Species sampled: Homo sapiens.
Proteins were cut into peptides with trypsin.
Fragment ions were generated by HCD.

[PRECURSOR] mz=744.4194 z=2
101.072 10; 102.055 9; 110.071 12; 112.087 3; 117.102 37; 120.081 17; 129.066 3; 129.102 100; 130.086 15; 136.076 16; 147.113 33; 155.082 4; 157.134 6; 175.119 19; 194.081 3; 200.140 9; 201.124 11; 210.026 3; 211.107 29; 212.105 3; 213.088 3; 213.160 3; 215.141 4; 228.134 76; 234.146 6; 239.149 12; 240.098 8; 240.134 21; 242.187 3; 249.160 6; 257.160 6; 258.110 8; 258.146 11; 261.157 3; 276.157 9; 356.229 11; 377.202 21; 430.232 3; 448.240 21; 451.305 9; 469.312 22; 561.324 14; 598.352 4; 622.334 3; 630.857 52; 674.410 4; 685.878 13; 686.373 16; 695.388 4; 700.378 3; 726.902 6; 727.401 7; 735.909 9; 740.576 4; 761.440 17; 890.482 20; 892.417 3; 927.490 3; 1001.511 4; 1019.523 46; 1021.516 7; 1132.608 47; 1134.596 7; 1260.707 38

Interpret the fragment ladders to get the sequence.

Since the precursor at m/z 744.4194 has charge 2+, its neutral mass is 1486.824 Da.

y series read C-terminus first; origin at water plus a proton (19.018):
y1 147.113: +128.095 = K
y2 276.157: +129.044 = E
y3 377.202: +101.045 = T
y4 448.240: +71.038 = A
y5 561.324: +113.084 = L/I
y6 674.410: +113.086 = L/I
y7 761.440: +87.030 = S
y8 890.482: +129.042 = E
y9 1019.523: +129.041 = E
y10 1132.608: +113.085 = L/I
y11 1260.707: +128.099 = K
End of the y ladder to MH+: 227.12 = a gap that may be A + R, or L/I + N, or Q + V (this step gives no order)

b series, reading in from the N-terminus, initial value a proton (1.007):
b2 228.134: +227.127 = a gap that may be A + R, or L/I + N, or Q + V (this step gives no order)
b3 356.229: +128.095 = K
b4 469.312: +113.083 = L/I
b5 598.352: +129.040 = E
b6 727.401: +129.049 = E

Putting the steps together: [227.127]KLEESLLATEK. This is not a full sequence. Mass does not tell L from I, so L stands for either.

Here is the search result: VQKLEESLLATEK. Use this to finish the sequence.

227.127 Da is VQ, whose residues add up to 227.127.
Whole peptide: calculated 1486.824 Da, measured 1486.824.

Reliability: almost certain, 99%
What each peak is:
ion	m/z
y1-H2O	129.102
b2	228.134
y11++	630.857
y10	1132.608
y9	1019.523
y11	1260.707
y1	147.113
b2-NH3	211.107
b4	469.312
y3	377.202
y4	448.240
y8	890.482
y7	761.440
y12-NH3++	686.373
y1-NH3	130.086
y5	561.324
y12-H2O++	685.878
b3	356.229
y2-H2O	258.146
internal SL	201.124
immonium Q	101.072
y2	276.157
immonium E	102.055
b4-H2O	451.305
a2	200.140
parent-NH3++	735.909
b6	727.401
internal QK	257.160
y9-H2O	1001.511
b5	598.352
y6	674.410
internal KL	242.187
y4-H2O	430.232